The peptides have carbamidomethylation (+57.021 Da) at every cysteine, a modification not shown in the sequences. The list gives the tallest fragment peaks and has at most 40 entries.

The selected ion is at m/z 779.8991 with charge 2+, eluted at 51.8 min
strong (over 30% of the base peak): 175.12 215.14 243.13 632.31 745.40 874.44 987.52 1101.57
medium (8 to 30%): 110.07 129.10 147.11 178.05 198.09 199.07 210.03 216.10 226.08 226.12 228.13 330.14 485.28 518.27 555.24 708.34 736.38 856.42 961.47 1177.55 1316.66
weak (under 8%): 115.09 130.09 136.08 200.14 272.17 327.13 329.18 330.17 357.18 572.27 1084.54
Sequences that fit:
#1 LESQNIELNGTNAR	0.99
Formula: C63H107N21O25 | Calculated mass: 1557.7747 Da | Intensity explained: 72% | Backbone bonds with an ion: 9 of 13 | Neutral mass: 1557.784 Da
Ions assigned:
y1	175.12
internal SQ-H2O	198.09
internal NI-CO	200.14
a2	215.14
internal SQ	216.10
internal NI	228.13
b2	243.13
internal SQN	330.14
b3	330.17
internal NIE	357.18
y5	518.27
b5-NH3	555.24
b5	572.27
y6	632.31
y7	745.40
y8-H2O	856.42
y8	874.44
y9	987.52
y10-NH3	1084.54
y10	1101.57
y12	1316.66

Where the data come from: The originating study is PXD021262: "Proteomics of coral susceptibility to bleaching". The study asks how coral proteomes relate to susceptibility to thermal bleaching. Colonies of Montipora capitata were split in half; one half was heated to 30°C to induce bleaching while the other stayed at ambient 25°C, and samples were taken before bleaching and at time points through recovery. Experimental condition: organism: Montipora capitata; material: coral tissue and skeletal matrix. Proteolysis: trypsin. Acquisition: HCD on Q Exactive.